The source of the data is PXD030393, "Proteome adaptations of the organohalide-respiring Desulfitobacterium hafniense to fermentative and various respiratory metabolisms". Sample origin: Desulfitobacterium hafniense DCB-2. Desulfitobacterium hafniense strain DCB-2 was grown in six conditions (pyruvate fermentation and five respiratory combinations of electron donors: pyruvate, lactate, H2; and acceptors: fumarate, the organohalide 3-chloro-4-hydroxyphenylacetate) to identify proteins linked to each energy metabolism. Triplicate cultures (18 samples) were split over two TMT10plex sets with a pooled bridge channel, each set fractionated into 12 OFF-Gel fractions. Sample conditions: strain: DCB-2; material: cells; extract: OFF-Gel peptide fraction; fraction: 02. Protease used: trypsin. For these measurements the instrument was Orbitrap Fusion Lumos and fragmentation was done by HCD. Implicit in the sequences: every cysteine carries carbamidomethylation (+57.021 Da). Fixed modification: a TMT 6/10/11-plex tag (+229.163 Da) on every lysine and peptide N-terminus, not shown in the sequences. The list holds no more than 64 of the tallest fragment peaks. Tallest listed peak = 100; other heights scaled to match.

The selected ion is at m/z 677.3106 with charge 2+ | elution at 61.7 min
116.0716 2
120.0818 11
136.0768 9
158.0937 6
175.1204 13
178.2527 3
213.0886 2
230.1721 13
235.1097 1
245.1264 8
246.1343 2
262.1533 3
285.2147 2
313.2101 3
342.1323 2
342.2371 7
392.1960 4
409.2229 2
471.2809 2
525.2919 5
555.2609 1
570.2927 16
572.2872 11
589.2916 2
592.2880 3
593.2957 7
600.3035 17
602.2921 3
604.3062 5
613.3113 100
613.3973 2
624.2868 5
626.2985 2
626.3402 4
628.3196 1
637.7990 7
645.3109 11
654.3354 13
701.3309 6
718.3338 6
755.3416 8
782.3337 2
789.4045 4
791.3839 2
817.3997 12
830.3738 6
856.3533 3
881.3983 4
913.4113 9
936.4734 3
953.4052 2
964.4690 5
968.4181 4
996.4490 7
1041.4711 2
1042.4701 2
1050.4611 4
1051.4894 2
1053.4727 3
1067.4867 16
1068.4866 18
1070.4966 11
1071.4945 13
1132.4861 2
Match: M(ox)M(ox)EEYFSR (confidence 99%)
PTMs: oxidation on M1 and oxidation on M2; Error: +9.1 ppm; Share of listed intensity explained: 27%; From protein: Probable GTP-binding protein EngB (engB, B8FVH0); Organism: Desulfitobacterium hafniense; Measured neutral mass: 1352.607 Da; Order not shown by the fragments: M1-M2
Interpreted peaks:
ion	m/z
y1	175.1204
y2	262.1533
y3	409.2229
y4	572.2872
y5	701.3309
y6	830.3738
b4	782.3337
y1-17	158.0937
y2-17	245.1264
y3-17	392.1960
y4-17	555.2609
y7-64	913.4113
b3-64	589.2916
b4-64	718.3338
b5-64	881.3983
precursor-64(2+)	645.3109
F immonium	120.0818
Y immonium	136.0768
cleaved tag	230.1721